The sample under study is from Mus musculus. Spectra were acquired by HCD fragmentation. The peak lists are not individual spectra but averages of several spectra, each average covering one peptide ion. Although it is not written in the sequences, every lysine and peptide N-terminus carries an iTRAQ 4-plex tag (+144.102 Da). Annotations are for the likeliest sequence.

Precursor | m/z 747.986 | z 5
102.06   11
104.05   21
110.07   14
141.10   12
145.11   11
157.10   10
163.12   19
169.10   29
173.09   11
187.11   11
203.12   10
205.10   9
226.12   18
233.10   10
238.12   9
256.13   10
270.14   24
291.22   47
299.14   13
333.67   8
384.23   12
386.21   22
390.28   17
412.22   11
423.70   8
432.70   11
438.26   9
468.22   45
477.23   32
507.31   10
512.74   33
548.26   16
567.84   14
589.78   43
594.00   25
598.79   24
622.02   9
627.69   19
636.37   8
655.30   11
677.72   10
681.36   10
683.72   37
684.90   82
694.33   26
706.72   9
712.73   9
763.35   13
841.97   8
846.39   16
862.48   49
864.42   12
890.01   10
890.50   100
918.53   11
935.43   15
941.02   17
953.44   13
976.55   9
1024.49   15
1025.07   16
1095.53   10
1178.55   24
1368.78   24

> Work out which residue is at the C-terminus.
The residue is lysine (K).

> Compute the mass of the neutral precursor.
The value is 3734.894 Da, the product of (m/z − 1.00728) and 5.

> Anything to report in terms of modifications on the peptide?
Yes, the peptide carries phosphorylation on S3.

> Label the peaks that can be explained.
291.22 → y1+
862.48 → y7+
567.84 → y8++
636.37 → y9++
1368.78 → y10+
684.90 → y10++
841.97 → y13++
890.50 → y14++
594.00 → y14+++
941.02 → y15++
627.69 → y15+++
976.55 → y16++
1025.07 → y17++
683.72 → y17+++
712.73 → y18+++
694.33 → b5+
953.44 → b8+
1024.49 → b9+
1095.53 → b10+
386.21 → b3-H3PO4+
763.35 → b6-H2O+
935.43 → b8-H2O+
1178.55 → b11-H2O+
141.10 → int. PA-CO
169.10 → int. PA
173.09 → int. TA
187.11 → int. VS
205.10 → int. TM-CO
233.10 → int. TM
238.12 → int. SPA-H2O
256.13 → int. SPA
270.14 → int. PAT
299.14 → int. PSN
412.22 → int. PSNI
507.31 → int. PHK
104.05 → immonium M
110.07 → immonium H
145.11 → cleaved tag

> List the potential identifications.
TAS[+79.9663]PLSTAAATMVSSSPATPSNIPHKPSQSTAK
Est. probability: 95%
Also possible: none close